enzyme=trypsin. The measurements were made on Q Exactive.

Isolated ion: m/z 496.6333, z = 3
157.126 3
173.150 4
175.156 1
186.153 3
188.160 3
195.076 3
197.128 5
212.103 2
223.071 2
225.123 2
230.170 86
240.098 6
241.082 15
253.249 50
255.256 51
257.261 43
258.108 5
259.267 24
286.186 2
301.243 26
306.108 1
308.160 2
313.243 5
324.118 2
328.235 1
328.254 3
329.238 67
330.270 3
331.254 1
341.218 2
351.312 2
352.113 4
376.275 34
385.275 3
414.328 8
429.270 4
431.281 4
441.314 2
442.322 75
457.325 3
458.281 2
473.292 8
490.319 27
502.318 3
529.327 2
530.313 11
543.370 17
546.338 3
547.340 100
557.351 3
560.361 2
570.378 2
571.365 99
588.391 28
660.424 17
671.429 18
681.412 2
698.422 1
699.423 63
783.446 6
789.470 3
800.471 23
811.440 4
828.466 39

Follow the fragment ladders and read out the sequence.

The neutral mass of the precursor (m/z 496.6333, 3+) is 1486.878 Da.

y series read C-terminus first; origin at water plus a proton (19.018):
y1 376.275: +357.257 = K(+229.16)
y2 490.319: +114.044 = N
y3 547.340: +57.021 = G
y4 660.424: +113.084 = L/I
y5 789.470: +129.046 = E
Subtract the last y ion from the whole peptide (MH+): 698.42 = a gap (residues unknown)

Reading from the N-terminal end, the b series starts at a proton (1.007):
b1 329.238: +328.231 = V with the terminal +229.16
b2 442.322: +113.084 = L/I
b3 571.365: +129.043 = E
b4 699.423: +128.058 = Q
b5 828.466: +129.043 = E

Matched to [TMT6plex]-VLEQELGNK[TMT6plex], 1486.876 Da calc. The steps do not tell L from I, so the letters chosen there are not shown by the ladders.

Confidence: 99%
Peak identities: cleaved tag at 230.170; internal EQ-H2O at 240.098; internal EQ at 258.108; a1 at 301.243; b1 at 329.238; y1 at 376.275; a2 at 414.328; b2 at 442.322; y2-NH3 at 473.292; y2 at 490.319; y3-H2O at 529.327; y3-NH3 at 530.313; a3 at 543.370; y3 at 547.340; b3 at 571.365; y4 at 660.424; a4 at 671.429; b4-H2O at 681.412; b4 at 699.423; y5 at 789.470; a5 at 800.471; b5-NH3 at 811.440; b5 at 828.466